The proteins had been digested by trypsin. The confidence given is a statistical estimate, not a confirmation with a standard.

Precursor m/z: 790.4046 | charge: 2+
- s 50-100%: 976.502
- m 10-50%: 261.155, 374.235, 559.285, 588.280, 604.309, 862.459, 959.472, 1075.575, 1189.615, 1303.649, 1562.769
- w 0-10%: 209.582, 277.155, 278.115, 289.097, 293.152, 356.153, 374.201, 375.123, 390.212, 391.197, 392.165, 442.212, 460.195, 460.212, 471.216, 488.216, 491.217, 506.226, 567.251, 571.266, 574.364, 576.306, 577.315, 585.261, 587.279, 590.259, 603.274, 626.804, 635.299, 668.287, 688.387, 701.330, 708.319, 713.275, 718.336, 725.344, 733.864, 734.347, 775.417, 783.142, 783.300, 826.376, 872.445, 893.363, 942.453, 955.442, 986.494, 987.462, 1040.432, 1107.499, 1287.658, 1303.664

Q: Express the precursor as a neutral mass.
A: 1578.795 Da, from (m/z − 1.00728) × 2.

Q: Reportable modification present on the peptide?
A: No, none to report.

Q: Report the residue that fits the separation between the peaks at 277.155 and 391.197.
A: A difference of 114.042 is observed; it matches asparagine (N), residue mass 114.043.

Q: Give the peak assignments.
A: 261.16: y2; 374.24: y3; 574.36: y5; 688.39: y6; 775.42: y7; 862.46: y8; 976.50: y9; 1075.58: y10; 1189.62: y11; 1303.66: y12; 733.86: y13^2+; 277.16: b2; 391.20: b3; 604.31: b5; 1107.50: b10; 959.47: y9-17; 725.34: y13-17^2+; 488.22: b4-17; 587.28: b5-17; 701.33: b6-17; 278.12: int. YN

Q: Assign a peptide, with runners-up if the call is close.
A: LYNNVNSSNTVINK
Estimated confidence: confident

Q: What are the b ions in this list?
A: b2, b3, b5 and b10.

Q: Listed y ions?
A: y2, y3, y5, y6, y7, y8, y9, y10, y11, y12 and y13.